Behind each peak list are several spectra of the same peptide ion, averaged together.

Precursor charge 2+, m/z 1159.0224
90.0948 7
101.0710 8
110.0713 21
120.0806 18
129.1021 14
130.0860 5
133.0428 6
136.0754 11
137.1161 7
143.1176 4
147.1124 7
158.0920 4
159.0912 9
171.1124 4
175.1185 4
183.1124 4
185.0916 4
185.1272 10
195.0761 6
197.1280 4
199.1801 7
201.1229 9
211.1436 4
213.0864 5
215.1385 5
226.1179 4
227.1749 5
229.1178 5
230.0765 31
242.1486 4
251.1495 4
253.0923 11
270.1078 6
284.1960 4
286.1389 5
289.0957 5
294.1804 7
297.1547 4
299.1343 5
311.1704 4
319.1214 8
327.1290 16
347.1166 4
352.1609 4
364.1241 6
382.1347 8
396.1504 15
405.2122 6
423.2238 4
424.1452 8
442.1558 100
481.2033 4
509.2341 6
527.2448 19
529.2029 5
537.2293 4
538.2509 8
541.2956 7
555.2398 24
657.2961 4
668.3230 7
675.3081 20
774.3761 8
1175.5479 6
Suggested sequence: Q(-17.03)TGGDILC(+57.02)WQGAC(+57.02)IVHDEFK (confident, 99%)
Formula: C101H149N27O32S2 | Calculated mass: 2316.0303 Da | Stretches of unproven order: Q1-T2, C8-Q10, G11-I14
Marked peaks:
90.0948 7 none
101.0710 8 immonium Q
110.0713 21 immonium H
120.0806 18 immonium F
129.1021 14 y1-H2O
130.0860 5 y1-NH3
133.0428 6 immonium C(cam)
136.0754 11 none
137.1161 7 none
143.1176 4 none
147.1124 7 y1
158.0920 4 none
159.0912 9 immonium W
171.1124 4 none
175.1185 4 none
183.1124 4 none
185.0916 4 a2
185.1272 10 none
195.0761 6 b2-H2O
197.1280 4 none
199.1801 7 internal IL-CO
201.1229 9 internal DI-CO
211.1436 4 none
213.0864 5 b2
215.1385 5 none
226.1179 4 none
227.1749 5 internal IL
229.1178 5 internal DI
230.0765 31 internal GGD
242.1486 4 none
251.1495 4 none
253.0923 11 internal HD
270.1078 6 b3
284.1960 4 none
286.1389 5 internal GDI
289.0957 5 internal GAC(+57.02)
294.1804 7 y2
297.1547 4 none
299.1343 5 a4
311.1704 4 none
319.1214 8 internal C(+57.02)W-CO
327.1290 16 b4
347.1166 4 internal C(+57.02)W
352.1609 4 internal VHD
364.1241 6 internal HDE-H2O
382.1347 8 internal HDE
396.1504 15 none
405.2122 6 y3-H2O
423.2238 4 y3
424.1452 8 b5-H2O
442.1558 100 b5
481.2033 4 internal VHDE
509.2341 6 none
527.2448 19 a6
529.2029 5 internal HDEF
537.2293 4 b6-H2O
538.2509 8 y4
541.2956 7 none
555.2398 24 b6
657.2961 4 y5-H2O
668.3230 7 b7
675.3081 20 y5
774.3761 8 y6
1175.5479 6 y10

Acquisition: Derived from Escherichia coli. The method of fragmentation was HCD.